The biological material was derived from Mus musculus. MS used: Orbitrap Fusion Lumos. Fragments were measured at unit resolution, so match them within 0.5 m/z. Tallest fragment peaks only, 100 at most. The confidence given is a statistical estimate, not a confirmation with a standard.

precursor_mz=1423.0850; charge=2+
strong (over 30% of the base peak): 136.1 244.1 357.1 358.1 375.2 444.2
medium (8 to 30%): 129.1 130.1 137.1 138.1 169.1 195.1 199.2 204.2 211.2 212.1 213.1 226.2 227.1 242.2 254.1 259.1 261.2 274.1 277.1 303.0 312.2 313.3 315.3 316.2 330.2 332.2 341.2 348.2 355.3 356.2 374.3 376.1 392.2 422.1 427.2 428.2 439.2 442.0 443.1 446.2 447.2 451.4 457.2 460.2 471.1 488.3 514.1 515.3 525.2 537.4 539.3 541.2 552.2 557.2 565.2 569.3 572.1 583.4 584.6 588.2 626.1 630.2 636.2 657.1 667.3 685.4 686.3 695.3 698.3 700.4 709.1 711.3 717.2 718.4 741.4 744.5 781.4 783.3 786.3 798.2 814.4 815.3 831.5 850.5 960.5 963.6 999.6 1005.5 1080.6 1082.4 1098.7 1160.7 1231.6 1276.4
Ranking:
1. NPYLLS[+79.9663]EEEDGDGDASIENSDAEAPK (90%)
2. NPYLLSEEEDGDGDAS[+79.9663]IENSDAEAPK (10%)
The fragments leave the site open.
PTMs: phosphorylation on S6
Elemental formula: C114H174N29O54P
Precursor mass error: +2.0 ppm
Explained intensity: 35%
Backbone bonds with an ion: 12 of 25
Protein match: Ribosome quality control complex subunit NEMF (Nemf, Q8CCP0)
Order taken from the database: N1-Y3, L5-D14, S16-I17, P25-K26
Explained peaks (best match): {"136.1": "imm(Y)", "244.1": "y2", "375.2": "b3", "357.1": "b3-H2O", "444.2": "y4", "515.3": "y5", "129.1": "y1-H2O", "630.2": "y6", "831.5": "y8", "471.1": "b4-NH3", "226.2": "y2-H2O", "460.2": "a4", "195.1": "b2-NH3", "488.3": "b4", "1160.7": "y11", "960.5": "y9", "315.3": "y3", "376.1": "b3 iso1", "1231.6": "y12", "583.4": "b5-H2O", "427.2": "y4-NH3", "717.2": "y7"}